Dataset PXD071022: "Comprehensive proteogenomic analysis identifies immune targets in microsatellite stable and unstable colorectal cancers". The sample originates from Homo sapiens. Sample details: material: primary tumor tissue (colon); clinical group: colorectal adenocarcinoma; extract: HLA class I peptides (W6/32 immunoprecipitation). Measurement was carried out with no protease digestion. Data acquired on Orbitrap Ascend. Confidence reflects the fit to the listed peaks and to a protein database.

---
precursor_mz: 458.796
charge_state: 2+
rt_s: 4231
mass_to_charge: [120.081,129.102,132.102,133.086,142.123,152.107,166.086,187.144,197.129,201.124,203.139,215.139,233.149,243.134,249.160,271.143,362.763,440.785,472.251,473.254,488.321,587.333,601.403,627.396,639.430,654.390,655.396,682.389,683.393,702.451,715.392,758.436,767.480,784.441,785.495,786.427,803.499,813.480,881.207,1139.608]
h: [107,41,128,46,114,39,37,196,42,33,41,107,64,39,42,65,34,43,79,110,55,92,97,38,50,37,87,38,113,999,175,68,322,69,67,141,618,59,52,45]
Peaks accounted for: y1 (132.102), y4 (488.321), y5 (601.403), y6 (702.451), y7 (803.499), b2 (215.139), b7 (785.495), b2-18 (197.129), b7-18 (767.480), a2 (187.144), int(TV) (201.124)
Rank 1: ITTLRTVL
Conf.: firm, 99%
Mods: none
Elemental formula: C41H77N11O12
Share of listed intensity explained: 58%
Bonds covered: 5 of 7
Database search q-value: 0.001
From protein: Protein bicaudal D homolog 2 (BICD2, Q8TD16)
Position in protein: 690-697
Protein's organism: Homo sapiens
Residues the ladder does not order: R5-V7